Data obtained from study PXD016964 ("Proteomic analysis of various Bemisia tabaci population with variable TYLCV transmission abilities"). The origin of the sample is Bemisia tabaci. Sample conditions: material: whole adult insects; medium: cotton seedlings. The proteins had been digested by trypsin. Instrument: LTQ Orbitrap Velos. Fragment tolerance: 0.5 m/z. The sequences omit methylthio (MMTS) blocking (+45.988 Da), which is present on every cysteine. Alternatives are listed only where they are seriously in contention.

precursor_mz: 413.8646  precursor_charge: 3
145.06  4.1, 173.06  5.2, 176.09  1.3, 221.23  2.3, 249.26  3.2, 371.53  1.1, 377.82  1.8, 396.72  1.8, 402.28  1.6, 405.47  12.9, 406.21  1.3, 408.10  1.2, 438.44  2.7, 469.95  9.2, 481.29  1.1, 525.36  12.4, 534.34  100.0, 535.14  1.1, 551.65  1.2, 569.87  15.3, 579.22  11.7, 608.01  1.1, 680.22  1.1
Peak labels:
m/z 145.06: a2
m/z 173.06: b2
m/z 469.95: y8^2
m/z 525.36: y9-H2O^2
m/z 534.34: y9^2
m/z 569.87: y10^2
Matches:
  TAESLQEGCKK (90%)
Modifications: only the fixed ones
Elemental formula: C49H86N14O19S2
Monoisotopic mass: 1238.5635 Da
Bond coverage: 3 of 10
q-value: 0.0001
Order not fixed by the main ion series: S4-K11